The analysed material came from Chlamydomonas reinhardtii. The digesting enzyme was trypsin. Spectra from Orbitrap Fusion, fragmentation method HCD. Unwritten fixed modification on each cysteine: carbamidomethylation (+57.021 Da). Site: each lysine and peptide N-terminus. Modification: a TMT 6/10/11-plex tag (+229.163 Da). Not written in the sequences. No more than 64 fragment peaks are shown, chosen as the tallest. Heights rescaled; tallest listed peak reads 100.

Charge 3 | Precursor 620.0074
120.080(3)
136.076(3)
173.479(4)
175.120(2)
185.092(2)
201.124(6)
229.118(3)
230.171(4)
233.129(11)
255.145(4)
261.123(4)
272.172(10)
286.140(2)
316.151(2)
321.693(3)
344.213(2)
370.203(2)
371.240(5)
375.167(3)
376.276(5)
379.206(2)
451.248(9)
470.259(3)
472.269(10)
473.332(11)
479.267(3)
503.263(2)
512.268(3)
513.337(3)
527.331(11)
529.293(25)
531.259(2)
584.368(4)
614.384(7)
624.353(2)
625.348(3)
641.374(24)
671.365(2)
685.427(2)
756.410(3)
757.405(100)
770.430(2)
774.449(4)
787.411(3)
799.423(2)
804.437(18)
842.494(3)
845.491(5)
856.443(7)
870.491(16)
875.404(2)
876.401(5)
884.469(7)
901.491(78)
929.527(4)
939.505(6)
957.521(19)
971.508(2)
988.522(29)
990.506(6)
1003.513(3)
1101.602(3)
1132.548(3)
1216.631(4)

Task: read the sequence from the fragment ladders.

Taking the precursor at m/z 620.0074 with its charge of 3+, we get a neutral mass of 1857.000 Da.

y fragments, read from the C-terminus, starting with one water and one proton (19.018):
y1 175.120: +156.102 = R
y2 272.172: +97.052 = P
y3 371.240: +99.068 = V
y? 527.331: +156.091 = a gap, perhaps R, or G + V
y? 641.374: +114.043 = N
y? 804.437: +163.063 = Y
y? 901.491: +97.054 = P
y? 988.522: +87.031 = S
y? 1101.602: +113.080 = L/I
y? 1216.631: +115.029 = D
Beyond the last y ion, up to the whole peptide (MH+): 641.38 = a gap that this step does not resolve

b series | from N-terminus | start H+ (1.007):
b? 344.213: +343.206 = tentatively N, or G + G, after taking off the terminal +229.16
b? 472.269: +128.056 = Q
b? 529.293: +57.024 = G
b? 757.405: +228.112 = a gap, perhaps D + L/I, or E + V, or M + P
b? 870.491: +113.086 = L/I
b? 957.521: +87.030 = S

Between the cleavages of b 529.293 and y 1216.631, by the precursor mass: 113.09 = L/I

That gives [343.206]QGLDLSPYN[156.091]VPR; these steps do not settle the rest. L is written for L/I.

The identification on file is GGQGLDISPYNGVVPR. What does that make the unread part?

343.206 Da is [TMT6plex]-GG, whose residues add up to 343.206.
156.091 Da is GV, whose residues add up to 156.090.
Peptide mass: 1856.995 Da (calculated).

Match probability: 0.99
Fragment ions:
| m/z | ion |
|---|---|
| 757.41 | b6 |
| 901.49 | y8 |
| 988.52 | y9 |
| 529.29 | b4 |
| 641.37 | y6 |
| 957.52 | b8 |
| 804.44 | y7 |
| 870.49 | b7 |
| 527.33 | y5 |
| 233.13 | PY-CO internal |
| 472.27 | b3 |
| 272.17 | y2 |
| 451.25 | y8++ |
| 884.47 | y8-NH3 |
| 939.51 | b8-H2O |
| 201.12 | IS internal |
| 371.24 | y3 |
| 261.12 | PY internal |
| 255.15 | y2-NH3 |
| 230.17 | intact tag |
| 1216.63 | y11 |
| 929.53 | a8 |
| 375.17 | PYN internal |
| 512.27 | b4-NH3 |
| 1101.60 | y10 |
| 229.12 | LD internal |
| 787.41 | y7-NH3 |
| 136.08 | imm Y |
| 625.35 | b5-NH3 |
| 842.49 | a7 |
| 286.14 | GLD internal |
| 624.35 | y6-NH3 |
| 316.15 | DIS internal |
| 185.09 | SP internal |
| 344.21 | b2 |
| 175.12 | y1 |
| 531.26 | PYNGV internal |